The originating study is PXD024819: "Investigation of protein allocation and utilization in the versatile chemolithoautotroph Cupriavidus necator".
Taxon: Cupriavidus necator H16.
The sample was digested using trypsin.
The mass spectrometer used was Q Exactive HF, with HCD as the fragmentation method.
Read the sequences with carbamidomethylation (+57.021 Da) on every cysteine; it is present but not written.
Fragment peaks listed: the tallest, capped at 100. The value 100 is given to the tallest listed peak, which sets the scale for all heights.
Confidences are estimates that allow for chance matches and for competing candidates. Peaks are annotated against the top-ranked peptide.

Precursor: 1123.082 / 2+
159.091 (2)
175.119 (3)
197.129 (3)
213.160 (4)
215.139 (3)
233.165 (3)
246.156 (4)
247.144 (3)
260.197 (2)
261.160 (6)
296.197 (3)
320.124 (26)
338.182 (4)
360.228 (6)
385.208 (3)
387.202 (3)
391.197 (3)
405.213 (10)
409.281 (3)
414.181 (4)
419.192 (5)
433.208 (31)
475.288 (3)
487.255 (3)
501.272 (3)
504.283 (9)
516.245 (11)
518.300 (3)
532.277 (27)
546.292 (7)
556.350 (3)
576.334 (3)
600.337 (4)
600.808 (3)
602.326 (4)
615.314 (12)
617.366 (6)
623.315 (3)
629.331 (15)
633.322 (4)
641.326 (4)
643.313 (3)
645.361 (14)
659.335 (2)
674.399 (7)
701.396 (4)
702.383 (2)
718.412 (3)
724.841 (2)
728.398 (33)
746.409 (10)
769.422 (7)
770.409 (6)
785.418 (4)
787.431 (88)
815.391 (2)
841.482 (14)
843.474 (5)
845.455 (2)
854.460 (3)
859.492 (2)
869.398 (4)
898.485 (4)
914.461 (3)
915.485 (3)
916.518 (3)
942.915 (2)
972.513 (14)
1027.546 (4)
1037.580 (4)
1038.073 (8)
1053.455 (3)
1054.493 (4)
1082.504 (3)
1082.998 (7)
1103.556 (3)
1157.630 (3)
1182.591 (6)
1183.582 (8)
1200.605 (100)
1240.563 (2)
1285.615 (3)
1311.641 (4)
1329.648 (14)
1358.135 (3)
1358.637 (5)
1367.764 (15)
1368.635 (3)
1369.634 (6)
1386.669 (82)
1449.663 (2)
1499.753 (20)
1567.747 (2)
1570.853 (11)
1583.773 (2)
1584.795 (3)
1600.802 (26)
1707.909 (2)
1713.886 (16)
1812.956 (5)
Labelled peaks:
197.129,internal LT-18
213.160,internal IV
215.139,internal LT
233.165,internal FI-28
260.197,y2
261.160,internal FI
320.124,b3
360.228,internal FIV
405.213,a4
414.181,internal PMGQ
433.208,b4
475.288,y4
504.283,a5
532.277,b5
576.334,y5
600.808,y12^2+
617.366,a6
645.361,b6
718.412,a7
728.398,b7-18
746.409,b7
769.422,y8-18
770.409,y8-17
787.431,y8
841.482,b8-18
859.492,b8
915.485,y9
916.518,b9
972.513,y10
1027.546,b10-18
1103.556,y11
1182.591,y12-18
1183.582,y12-17
1200.605,y12
1311.641,y13-18
1329.648,y13
1369.634,y14-17
1386.669,y14
1499.753,y15
1583.773,y16-17
1600.802,y16
1713.886,y17
1812.956,y18
Candidate: GDFIVLTIGEPMGQPGGTNTLK
Confidence in the match: 0.99
Modified residues: none | Elemental formula: C99H161N25O32S | Explained intensity: 72% | From protein: Pyruvate kinase (pyk1, Q0KE55) | Position in protein: 451-472 | Order not fixed by the main ion series: G1-F3, P15-G17, N19-T20, L21-K22